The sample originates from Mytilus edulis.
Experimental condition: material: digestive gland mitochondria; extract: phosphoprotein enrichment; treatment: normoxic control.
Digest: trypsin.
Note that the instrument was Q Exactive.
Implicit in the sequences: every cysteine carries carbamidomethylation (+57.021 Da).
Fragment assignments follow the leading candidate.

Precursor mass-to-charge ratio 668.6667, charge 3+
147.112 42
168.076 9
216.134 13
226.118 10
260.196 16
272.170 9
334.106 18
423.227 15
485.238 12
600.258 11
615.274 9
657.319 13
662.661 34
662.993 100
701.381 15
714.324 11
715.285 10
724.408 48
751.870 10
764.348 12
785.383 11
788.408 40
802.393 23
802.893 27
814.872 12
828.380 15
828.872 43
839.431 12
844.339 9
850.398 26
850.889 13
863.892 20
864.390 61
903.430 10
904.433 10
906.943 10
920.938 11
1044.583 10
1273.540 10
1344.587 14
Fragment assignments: 147.112 y1+ +K, 260.196 y2+ +I, 751.870 y13++, 802.393 y14++ +T, 168.076 b2-H2O+, 485.238 b5-NH3+, 600.258 b6-NH3+, 715.285 b7-NH3+, 844.339 b8-NH3+, 764.348 b14-NH3++, 828.380 b15-H2O++, 828.872 b15-NH3++, 863.892 b16-H2O++, 864.390 b16-NH3++, 920.938 b17-NH3++, 662.661 precursor-H2O+++, 662.993 precursor-NH3+++, 216.134 internal SK, 802.893 y14++ isotope
Interpretation: QGSKTDDEVVAREEEAIK (90%)
Formula: C82H138N24O34
Monoisotopic mass: 2002.9807 Da
Error: -1.2 ppm
Cleavages seen: 4 of 17
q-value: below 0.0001
From protein: HSP90B (MEDL_30204, A0A8S3S5L7)
Location: 42-59
Species: Mytilus edulis
Measured neutral mass: 2002.978 Da
Residues the ladder does not order: Q1-K4, D6-A16